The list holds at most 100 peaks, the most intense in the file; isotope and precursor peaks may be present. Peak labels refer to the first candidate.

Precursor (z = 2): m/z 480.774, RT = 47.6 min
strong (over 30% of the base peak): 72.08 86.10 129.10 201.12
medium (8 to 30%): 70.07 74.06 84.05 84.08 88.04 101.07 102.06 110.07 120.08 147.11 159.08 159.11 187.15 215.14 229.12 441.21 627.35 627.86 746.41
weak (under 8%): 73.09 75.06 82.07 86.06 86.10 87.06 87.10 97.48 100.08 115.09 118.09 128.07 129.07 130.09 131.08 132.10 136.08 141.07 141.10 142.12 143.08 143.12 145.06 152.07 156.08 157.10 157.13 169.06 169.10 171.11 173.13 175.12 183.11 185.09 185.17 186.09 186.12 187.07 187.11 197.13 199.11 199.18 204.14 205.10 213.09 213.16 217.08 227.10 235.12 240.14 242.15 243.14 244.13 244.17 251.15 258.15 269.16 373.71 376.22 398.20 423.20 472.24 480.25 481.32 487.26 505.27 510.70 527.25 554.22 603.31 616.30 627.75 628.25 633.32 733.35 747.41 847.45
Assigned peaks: 147.11 -> y1+ +K, 204.14 -> y2+ +G, 376.22 -> y4+ +AT, 505.27 -> y5+ +E, 633.32 -> y6+ +Q, 746.41 -> y7+ +L, 373.71 -> y7++, 847.45 -> y8+ +T, 215.14 -> b2+ +LT, 129.10 -> y1-H2O+, 130.09 -> y1-NH3+, 186.12 -> y2-H2O+, 187.11 -> y2-NH3+, 244.13 -> y5-H2O++, 616.30 -> y6-NH3+, 197.13 -> b2-H2O+, 187.15 -> a2+, 472.24 -> internal TLQE, 74.06 -> immonium T, 84.05 -> immonium E-H2O, 84.08 -> immonium K-NH3, 86.10 -> immonium L/I, 101.07 -> immonium Q, 102.06 -> immonium E, 87.10 -> immonium L/I M+1, 747.41 -> y7+ M+1
Putative peptide: LTLQEATGK
P(correct): 99%
Modified residues: none
Molecular formula: C41H73N11O15
Calculated monoisotopic mass: 959.5288 Da
Neutral mass: 959.533 Da
Order not shown by the fragments: A6-T7

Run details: The sample: organism: Montipora capitata; material: skeletal matrix; treatment: non-bleached. Proteins were cut into peptides with trypsin. Instrument: Q Exactive, HCD.